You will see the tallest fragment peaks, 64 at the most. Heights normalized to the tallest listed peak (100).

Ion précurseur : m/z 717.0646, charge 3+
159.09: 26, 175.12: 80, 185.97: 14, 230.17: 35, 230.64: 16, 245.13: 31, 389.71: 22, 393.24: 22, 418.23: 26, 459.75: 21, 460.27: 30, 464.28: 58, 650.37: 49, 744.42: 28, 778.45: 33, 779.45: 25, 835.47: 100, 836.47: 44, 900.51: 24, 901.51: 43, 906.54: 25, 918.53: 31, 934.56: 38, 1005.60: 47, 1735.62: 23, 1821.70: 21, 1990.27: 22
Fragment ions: 159.09 imm W; 175.12 y1; 230.64 y3^2; 389.71 b4^2; 393.24 b1; 418.23 b5^2; 459.75 y7^2; 460.27 y3; 464.28 b2; 650.37 b3; 778.45 b4; 835.47 b5; 836.47 b5 isotope; 900.51 y7-18; 906.54 a6; 918.53 y7; 934.56 b6; 1005.60 b7
ID: [TMT6plex]-YAWQGVALLPFVDERR
Chance of being right: 99%
Also possible: none
Theoretical neutral mass: 2148.1683 Da
Error: +1.7 ppm
Bond coverage: 10 of 15
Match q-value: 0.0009
Source protein: 5'-3' exoribonuclease 2 (Xrn2, Q9DBR1)
Protein's organism: Mus musculus
Neutral mass: 2148.172 Da

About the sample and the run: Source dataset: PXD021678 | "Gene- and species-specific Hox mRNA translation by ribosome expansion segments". The sample material stems from Mus musculus. Recorded for this sample: strain: FVB; material: embryo lysate; time: embryonic day 11.5; extract: 4xS1m aptamer RNA pulldown, RNase A eluate. Cleaved with trypsin. MS/MS on LTQ Orbitrap Elite, fragmentation by HCD. Fragment tolerance: 0.5 m/z.